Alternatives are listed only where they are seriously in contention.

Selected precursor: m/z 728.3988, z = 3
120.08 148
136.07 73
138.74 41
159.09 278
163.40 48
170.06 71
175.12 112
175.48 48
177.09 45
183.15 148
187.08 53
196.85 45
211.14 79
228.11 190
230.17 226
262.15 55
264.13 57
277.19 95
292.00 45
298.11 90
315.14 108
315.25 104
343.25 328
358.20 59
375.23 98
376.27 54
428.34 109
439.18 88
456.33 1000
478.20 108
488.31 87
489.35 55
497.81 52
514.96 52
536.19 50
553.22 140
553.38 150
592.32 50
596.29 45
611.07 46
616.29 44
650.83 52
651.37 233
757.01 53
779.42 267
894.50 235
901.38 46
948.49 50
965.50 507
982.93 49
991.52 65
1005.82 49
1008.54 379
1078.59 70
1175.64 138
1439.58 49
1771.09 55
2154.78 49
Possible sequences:
* [TMT6plex]-LLPPEDNPLWQYLLSR - confident
Molecular formula: C100[13C]4H160N23[15N]O27 | Calculated mass: 2182.1989 Da | Mass error: -11.1 ppm | Backbone bonds with an ion: 13 of 15 | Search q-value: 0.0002 | Species: Mus musculus | Observed mass: 2182.175 Da | Order not fixed by the main ion series: P4-D6
Marked peaks:
immonium Y 136.07
immonium W 159.09
y(1) 175.12
internal LP-CO 183.15
internal LP 211.14
cleaved tag 230.17
y(2) 262.15
internal WQ 315.14
a(1) 315.25
b(1) 343.25
y(3)-NH3 358.20
y(3) 375.23
a(2) 428.34
internal PPED 439.18
b(2) 456.33
internal WQY 478.20
y(4) 488.31
internal PPEDN 553.22
b(3) 553.38
y(5) 651.37
y(6) 779.42
b(6) 894.50
y(7)-NH3 948.49
y(7) 965.50
b(7)-NH3 991.52
b(7) 1008.54
y(8) 1078.59
y(9) 1175.64

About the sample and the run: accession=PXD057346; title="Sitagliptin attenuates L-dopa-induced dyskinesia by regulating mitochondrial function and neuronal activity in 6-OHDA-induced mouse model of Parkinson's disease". Species: Mus musculus. The sample: run type: fraction series; material: striatum; mixed conditions: vehicle + L-dopa and sitagliptin + L-dopa; fraction: fraction 03. The protease used was trypsin. The measurements used Orbitrap Exploris 240 as the mass spectrometer and HCD for fragmentation.